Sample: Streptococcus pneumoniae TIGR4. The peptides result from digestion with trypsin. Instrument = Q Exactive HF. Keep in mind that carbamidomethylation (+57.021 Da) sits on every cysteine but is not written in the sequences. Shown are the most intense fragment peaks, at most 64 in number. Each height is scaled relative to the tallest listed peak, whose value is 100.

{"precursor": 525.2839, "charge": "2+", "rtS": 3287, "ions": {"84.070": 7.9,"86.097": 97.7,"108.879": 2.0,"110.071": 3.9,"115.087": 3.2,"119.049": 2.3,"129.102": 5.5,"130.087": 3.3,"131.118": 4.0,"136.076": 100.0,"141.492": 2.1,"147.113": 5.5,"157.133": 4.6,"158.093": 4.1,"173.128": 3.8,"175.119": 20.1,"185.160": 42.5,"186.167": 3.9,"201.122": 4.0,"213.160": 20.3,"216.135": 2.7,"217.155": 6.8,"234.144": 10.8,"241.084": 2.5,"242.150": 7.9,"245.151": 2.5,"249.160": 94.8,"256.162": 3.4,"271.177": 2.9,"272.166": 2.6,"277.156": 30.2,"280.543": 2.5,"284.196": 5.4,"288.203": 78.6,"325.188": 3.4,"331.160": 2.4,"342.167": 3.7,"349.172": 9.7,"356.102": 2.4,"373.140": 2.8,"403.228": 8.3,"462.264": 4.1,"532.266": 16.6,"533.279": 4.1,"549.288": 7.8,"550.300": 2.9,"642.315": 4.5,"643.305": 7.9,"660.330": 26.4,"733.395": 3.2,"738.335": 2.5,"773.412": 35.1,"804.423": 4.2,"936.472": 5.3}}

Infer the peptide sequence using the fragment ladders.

Precursor m/z = 525.2839, charge = 2+, neutral mass = 1048.553 Da.

y ladder as read from the C-terminus, with water plus a proton (19.018) as the base:
y1 175.119: +156.101 = R
y2 288.203: +113.084 = L/I
y3 403.228: +115.025 = D
y4 532.266: +129.038 = E
y5 660.330: +128.064 = Q
y6 773.412: +113.082 = L/I
y7 936.472: +163.060 = Y
From the last y ion to the whole peptide (MH+): 113.09 = L/I

Peptide: LYLQEDLR | calculated mass: 1048.555 Da. Note that the steps do not separate L from I.

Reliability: almost certain, 99%
Labelled peaks: 86.10 [imm(L/I)], 136.08 [imm(Y)], 158.09 [y1-NH3], 175.12 [y1], 242.15 [LQ internal], 249.16 [a2], 271.18 [y2-NH3], 277.16 [b2], 288.20 [y2], 403.23 [y3], 532.27 [y4], 642.32 [y5-H2O], 643.31 [y5-NH3], 660.33 [y5], 773.41 [y6], 936.47 [y7]